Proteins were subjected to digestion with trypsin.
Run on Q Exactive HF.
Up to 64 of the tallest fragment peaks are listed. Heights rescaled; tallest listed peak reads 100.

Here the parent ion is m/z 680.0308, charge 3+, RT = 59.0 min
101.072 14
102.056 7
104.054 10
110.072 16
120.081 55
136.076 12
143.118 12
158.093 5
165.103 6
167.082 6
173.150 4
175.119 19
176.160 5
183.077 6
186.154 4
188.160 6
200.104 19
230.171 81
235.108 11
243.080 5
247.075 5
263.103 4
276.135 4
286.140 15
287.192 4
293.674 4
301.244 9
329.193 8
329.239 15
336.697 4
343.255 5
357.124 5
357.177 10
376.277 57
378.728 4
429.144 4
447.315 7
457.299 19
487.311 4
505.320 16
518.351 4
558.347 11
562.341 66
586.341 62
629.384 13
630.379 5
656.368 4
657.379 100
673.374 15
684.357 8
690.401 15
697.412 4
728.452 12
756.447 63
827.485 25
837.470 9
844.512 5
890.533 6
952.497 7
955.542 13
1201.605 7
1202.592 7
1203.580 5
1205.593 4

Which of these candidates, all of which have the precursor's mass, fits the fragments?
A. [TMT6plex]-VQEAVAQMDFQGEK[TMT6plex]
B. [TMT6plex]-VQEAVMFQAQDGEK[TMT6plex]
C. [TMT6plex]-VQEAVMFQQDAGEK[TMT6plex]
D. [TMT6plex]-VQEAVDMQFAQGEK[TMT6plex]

The answer is A, [TMT6plex]-VQEAVAQMDFQGEK[TMT6plex].

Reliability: high
Ion assignments: immonium Q (101.072) | immonium E (102.056) | immonium M (104.054) | immonium F (120.081) | int. AQ (200.104) | cleaved tag (230.171) | int. DF-CO (235.108) | int. MD (247.075) | int. DF (263.103) | int. FQ (276.135) | a1 (301.244) | b1 (329.239) | y4-H2O++ (336.697) | y1 (376.277) | b2 (457.299) | y2-H2O (487.311) | y2 (505.320) | a3 (558.347) | y3 (562.341) | b3 (586.341) | a4 (629.384) | b4 (657.379) | y4-NH3 (673.374) | y4 (690.401) | a5 (728.452) | b5 (756.447) | b6 (827.485) | y5 (837.470) | y6 (952.497) | b7 (955.542) | b9 (1201.605)